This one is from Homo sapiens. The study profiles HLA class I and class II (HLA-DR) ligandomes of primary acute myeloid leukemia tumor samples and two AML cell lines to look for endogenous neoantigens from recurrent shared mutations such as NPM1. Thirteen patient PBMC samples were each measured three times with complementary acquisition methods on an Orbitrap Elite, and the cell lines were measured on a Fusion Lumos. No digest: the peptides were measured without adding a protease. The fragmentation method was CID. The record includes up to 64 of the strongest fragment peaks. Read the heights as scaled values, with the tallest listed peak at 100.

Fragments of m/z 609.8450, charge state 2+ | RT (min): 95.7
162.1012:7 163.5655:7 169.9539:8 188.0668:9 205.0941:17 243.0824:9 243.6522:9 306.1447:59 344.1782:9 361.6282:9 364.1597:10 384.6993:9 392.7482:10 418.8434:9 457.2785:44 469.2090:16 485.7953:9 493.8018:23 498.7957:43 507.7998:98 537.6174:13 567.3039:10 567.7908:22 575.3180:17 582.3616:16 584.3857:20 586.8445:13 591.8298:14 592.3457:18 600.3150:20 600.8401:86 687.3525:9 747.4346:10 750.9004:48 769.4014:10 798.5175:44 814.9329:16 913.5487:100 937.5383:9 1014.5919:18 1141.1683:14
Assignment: KVRSLTLDTW
Reliability: highly likely, 90%
Lower-ranked matches: none
Elemental formula: C55H91N15O16 | Calculated monoisotopic mass: 1217.6768 Da | Bond coverage: 4 of 9 | Protein's organism: Homo sapiens | Residues the ladder does not order: K1-L5, T6-L7
Annotation:
y_1	205.0941
y_2	306.1447
b_8++	457.2785
b_9-H2O++	498.7957
b_9++	507.7998
b_5	584.3857
p-H2O++	600.8401
b_7	798.5175
b_8	913.5487
b_9	1014.5919